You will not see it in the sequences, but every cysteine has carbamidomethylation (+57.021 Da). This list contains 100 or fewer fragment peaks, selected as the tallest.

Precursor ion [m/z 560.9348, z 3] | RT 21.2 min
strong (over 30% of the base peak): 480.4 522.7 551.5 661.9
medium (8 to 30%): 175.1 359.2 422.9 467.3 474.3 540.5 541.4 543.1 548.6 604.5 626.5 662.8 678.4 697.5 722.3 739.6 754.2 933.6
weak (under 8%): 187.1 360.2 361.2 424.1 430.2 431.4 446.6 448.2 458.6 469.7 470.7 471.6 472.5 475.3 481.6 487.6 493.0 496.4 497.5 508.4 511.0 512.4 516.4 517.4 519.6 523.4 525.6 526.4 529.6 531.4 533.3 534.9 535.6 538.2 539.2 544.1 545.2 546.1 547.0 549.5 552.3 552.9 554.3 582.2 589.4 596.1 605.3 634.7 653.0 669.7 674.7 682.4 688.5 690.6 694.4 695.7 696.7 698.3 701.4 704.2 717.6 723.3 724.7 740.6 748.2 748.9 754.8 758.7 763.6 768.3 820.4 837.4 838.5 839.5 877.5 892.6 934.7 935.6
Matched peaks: 175.1 -> y1 +R | 359.2 -> y3 +AL | 474.3 -> y4 +D | 422.9 -> y7²⁺ +RVD | 480.4 -> y8²⁺ +D | 626.5 -> y10²⁺ +YE | 522.7 -> y13³⁺ +ASR | 187.1 -> b2 +DA | 430.2 -> b4 +SR | 722.3 -> b6 +YE | 837.4 -> b7 +D | 604.5 -> b10²⁺ +RVD | 661.9 -> b11²⁺ +D | 697.5 -> b12²⁺ +A | 754.2 -> b13²⁺ +L | 360.2 -> y3 iso1 | 475.3 -> y4 iso1 | 723.3 -> b6 iso1 | 838.5 -> b7 iso1
Assignment: DASRYEDRVDDALR, probability 0.99
PTMs: none; Elemental formula: C68H109N23O27; Calculated monoisotopic mass: 1679.7863 Da; Precursor mass error: -2.2 ppm; Share of listed intensity explained: 47%; Bonds covered: 9 of 13; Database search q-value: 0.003; Taxon: Trypanosoma brucei; Neutral mass: 1679.783 Da; Residues the ladder does not order: S3-R4, Y5-E6, R8-D10

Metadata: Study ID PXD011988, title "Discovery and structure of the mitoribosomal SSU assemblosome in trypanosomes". Sample: Trypanosoma brucei brucei TREU927. Reduction (TCEP), alkylation (iodoacetamide), Lys-C and trypsin digestion, Sep-Pak tC18 cleanup; LC-MS/MS on LTQ Orbitrap Elite, 120,000 resolution MS1, ion trap fragmentation. Experimental condition: strain: TREU927; material: affinity-purified mitoribosomal small subunit assembly intermediate. Protease: trypsin. Analysis was carried out on LTQ Orbitrap Elite. Fragments were measured at unit resolution, so match them within 0.5 m/z.